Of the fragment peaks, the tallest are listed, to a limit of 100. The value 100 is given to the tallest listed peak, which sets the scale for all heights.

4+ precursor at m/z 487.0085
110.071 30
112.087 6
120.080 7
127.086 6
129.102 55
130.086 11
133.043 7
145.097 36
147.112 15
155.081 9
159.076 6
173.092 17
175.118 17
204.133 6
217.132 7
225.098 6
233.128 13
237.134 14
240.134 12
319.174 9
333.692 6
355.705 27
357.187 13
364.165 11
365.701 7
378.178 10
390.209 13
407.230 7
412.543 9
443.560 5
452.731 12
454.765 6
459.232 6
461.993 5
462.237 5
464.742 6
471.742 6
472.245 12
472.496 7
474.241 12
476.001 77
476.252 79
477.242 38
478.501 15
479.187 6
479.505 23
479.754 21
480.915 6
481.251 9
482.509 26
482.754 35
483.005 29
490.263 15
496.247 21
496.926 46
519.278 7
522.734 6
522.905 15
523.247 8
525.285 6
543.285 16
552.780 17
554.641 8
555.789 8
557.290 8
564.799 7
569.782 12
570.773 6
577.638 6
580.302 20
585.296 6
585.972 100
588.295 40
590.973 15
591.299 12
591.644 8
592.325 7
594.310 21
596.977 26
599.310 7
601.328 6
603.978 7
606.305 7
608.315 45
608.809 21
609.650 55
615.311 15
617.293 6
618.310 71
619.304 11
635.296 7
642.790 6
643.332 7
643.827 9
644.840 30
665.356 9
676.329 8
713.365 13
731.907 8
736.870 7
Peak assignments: 112.087 R-17 immonium | 120.080 F immonium | 145.097 a2 | 155.081 b2-18 | 173.092 b2 | 175.118 y1 | 319.174 y3 | 355.705 b6^2 | 357.187 y7-17^2 | 365.701 y7^2 | 390.209 y4 | 412.543 y12^3 | 452.731 y9^2 | 459.232 y5-18 | 477.242 y5 | 482.509 precursor-18^4 | 482.754 precursor-17^4 | 483.005 precursor-17^4 iso1 | 490.263 b13^3 | 496.247 y10^2 | 496.926 y14^3 | 519.278 b14^3 | 555.789 b10-18^2 | 564.799 b10^2 | 569.782 y11^2 | 590.973 b17^3 | 591.644 y16^3 | 599.310 b11-18^2 | 608.315 b11^2 | 618.310 y12^2 | 713.365 y7-17
Top candidate: TAQRPRPFSSSPRSASGR [99%]
Intensity explained: 36% | Backbone bonds with an ion: 12 of 17 | Stretches of unproven order: T1-A2, Q3-R4, P5-R6, P12-R13, S16-G17

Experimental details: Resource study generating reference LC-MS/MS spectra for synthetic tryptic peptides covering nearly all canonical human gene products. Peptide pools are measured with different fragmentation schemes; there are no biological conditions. The sample: run type: standard. Peptides were fragmented with HCD. Sample: chemically synthesised peptides.